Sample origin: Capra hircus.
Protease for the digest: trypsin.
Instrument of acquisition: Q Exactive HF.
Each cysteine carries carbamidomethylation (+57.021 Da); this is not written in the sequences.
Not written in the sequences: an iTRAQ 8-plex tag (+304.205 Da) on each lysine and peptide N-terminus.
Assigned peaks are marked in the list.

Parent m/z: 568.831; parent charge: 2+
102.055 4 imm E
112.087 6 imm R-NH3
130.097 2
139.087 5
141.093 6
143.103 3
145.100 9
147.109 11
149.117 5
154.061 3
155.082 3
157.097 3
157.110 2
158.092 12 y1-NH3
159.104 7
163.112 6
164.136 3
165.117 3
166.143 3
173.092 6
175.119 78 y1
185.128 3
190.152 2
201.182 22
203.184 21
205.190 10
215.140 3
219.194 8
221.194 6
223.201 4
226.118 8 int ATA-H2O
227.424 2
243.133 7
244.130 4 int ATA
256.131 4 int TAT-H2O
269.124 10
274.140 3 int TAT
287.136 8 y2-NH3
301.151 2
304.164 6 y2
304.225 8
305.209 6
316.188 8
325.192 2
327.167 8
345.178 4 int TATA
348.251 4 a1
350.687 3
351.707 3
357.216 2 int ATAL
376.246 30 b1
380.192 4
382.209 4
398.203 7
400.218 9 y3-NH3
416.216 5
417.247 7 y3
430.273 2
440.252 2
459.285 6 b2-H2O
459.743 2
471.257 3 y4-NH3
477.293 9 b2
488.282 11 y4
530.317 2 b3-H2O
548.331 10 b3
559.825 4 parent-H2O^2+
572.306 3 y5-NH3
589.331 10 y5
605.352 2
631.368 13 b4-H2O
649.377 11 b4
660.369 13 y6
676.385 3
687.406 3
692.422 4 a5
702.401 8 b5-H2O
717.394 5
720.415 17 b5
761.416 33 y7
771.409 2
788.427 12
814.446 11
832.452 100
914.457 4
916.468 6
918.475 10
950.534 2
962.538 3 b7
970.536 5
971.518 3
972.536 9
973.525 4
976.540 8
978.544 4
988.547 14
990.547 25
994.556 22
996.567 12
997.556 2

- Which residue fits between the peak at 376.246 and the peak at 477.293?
  Difference 101.047, in line with threonine (T) (residue mass 101.048).

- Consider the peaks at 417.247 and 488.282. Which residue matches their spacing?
  The difference is 71.035, which corresponds to alanine (A), residue mass 71.037.

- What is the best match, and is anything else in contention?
  ATATALER
Posterior probability: 0.99
Alternative assignments: none found

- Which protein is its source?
  Nesprin-2 (SYNE2, A0A452F2C5), residues 5556 to 5563 (not unique: other genes encoding it, 1).